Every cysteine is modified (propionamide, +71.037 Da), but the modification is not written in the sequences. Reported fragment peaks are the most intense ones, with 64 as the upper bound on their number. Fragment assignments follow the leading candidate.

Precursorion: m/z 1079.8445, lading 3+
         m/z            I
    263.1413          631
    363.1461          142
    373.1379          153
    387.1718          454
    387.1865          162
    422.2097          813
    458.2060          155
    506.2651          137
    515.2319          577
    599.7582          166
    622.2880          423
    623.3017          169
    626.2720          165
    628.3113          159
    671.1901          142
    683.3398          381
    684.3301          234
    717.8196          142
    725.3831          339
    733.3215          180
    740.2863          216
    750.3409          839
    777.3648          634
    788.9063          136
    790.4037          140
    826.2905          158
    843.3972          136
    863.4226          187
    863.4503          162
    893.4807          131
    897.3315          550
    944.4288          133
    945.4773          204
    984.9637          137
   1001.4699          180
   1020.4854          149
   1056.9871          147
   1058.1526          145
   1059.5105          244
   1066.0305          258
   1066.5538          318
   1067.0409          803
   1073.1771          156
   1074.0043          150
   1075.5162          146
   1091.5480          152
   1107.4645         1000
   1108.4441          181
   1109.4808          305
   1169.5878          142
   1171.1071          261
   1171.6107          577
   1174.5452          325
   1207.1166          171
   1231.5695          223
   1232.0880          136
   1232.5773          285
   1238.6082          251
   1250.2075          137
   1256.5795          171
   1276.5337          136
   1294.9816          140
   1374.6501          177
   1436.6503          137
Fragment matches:
422.21 → y3 +M[Oxidation]QK
622.29 → y5 +EA
750.34 → y6 +Q
863.42 → y7 +I
1091.55 → y9 +EV
1238.61 → y10 +F
788.91 → y13²⁺ +QPL
1066.03 → y19²⁺
1171.11 → y21²⁺ +PL
826.29 → b7
897.33 → b8 +A
1107.46 → b10 +PL
733.32 → y6-NH3
945.48 → y8-NH3
387.19 → internal GTLD
1171.61 → y21²⁺+i
What it could be:
* M[Oxidation]YPTDDSAPLPAGTLDQPLFEVIQEAM[Oxidation]QK (good)
Calculated mass: 3236.5257 Da
Mass error: -4.3 ppm
Explained intensity: 36%
Cleavages seen: 10 of 28
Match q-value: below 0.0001
Neutral mass: 3236.512 Da
Residues whose order the peaks leave open: M1-S7, P9-L10, P11-D16, Q17-L19, E21-V22, E25-A26, M27-K29

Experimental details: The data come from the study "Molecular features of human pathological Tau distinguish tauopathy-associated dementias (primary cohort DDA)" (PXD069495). Biological source: Homo sapiens. Sample details: material: cerebral cortex; clinical group: Alzheimer disease; extract: sarkosyl-insoluble fraction. Proteins were cut into peptides with trypsin. Mass spectrometer used: timsTOF Pro.